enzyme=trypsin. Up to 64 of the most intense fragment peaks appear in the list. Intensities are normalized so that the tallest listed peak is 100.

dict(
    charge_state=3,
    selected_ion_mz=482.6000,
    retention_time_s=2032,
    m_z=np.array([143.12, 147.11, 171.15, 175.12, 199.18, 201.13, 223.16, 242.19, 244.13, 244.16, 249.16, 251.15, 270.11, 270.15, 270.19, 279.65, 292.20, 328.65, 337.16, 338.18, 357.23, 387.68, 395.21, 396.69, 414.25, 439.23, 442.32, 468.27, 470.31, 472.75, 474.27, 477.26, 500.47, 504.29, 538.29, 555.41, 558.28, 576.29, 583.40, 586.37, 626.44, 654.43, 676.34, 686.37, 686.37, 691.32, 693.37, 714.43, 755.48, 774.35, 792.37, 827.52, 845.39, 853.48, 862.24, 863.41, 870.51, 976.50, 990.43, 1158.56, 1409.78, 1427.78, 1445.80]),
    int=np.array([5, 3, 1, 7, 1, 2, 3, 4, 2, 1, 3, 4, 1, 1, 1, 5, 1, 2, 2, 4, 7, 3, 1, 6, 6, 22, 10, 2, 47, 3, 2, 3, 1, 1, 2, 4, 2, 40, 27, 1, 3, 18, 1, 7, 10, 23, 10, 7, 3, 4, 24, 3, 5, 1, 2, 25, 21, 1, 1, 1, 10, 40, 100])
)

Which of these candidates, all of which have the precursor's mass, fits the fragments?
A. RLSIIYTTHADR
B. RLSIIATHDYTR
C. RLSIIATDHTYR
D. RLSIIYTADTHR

RLSIIATDHTYR, option C.

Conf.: very strong, 99%
Peak assignments:
* 175.12 = y1
* 338.18 = y2
* 439.23 = y3
* 576.29 = y4
* 691.32 = y5
* 792.37 = y6
* 396.69 = y6^2
* 863.41 = y7
* 976.50 = y8
* 357.23 = b3
* 470.31 = b4
* 583.40 = b5
* 292.20 = b5^2
* 654.43 = b6
* 755.48 = b7
* 870.51 = b8
* 504.29 = b9^2
* 558.28 = y4-18
* 279.65 = y4-18^2
* 337.16 = y5-18^2
* 774.35 = y6-18
* 387.68 = y6-18^2
* 845.39 = y7-18
* 853.48 = b8-17
* 442.32 = a4
* 555.41 = a5
* 626.44 = a6
* 1445.80 = prec
* 201.13 = internal LS